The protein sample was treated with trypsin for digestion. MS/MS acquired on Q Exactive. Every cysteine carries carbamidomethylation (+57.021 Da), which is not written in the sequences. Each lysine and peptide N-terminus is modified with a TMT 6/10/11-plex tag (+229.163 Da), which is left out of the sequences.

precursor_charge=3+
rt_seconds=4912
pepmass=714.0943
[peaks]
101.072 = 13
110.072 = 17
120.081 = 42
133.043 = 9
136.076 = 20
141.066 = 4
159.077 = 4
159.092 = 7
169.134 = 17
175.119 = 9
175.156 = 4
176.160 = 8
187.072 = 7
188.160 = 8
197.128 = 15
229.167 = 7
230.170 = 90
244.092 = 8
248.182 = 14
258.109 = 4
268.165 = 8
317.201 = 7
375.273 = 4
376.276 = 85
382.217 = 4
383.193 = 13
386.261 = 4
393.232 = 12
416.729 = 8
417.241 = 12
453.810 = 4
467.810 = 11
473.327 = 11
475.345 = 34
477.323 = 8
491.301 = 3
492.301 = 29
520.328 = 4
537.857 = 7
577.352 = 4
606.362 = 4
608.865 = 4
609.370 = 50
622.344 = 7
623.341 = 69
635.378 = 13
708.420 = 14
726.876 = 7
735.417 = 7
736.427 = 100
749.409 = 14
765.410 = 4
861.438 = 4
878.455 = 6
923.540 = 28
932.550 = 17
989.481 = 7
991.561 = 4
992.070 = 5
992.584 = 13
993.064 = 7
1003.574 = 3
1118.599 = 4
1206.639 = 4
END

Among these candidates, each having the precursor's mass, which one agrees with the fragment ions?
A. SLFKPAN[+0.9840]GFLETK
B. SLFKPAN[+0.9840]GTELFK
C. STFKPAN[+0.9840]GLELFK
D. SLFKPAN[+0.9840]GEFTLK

Best fit: A

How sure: almost certain, 98%
Marked peaks: 230.170 -> intact tag, 376.276 -> y1, 609.370 -> b7++, 120.081 -> Imm-F, 923.540 -> y6, 708.420 -> parent-NH3+++, 467.810 -> b4++, 244.092 -> AN[+0.9840]G internal, 477.323 -> y2, 317.201 -> b1, 577.352 -> b3, 1206.639 -> y9, 606.362 -> y3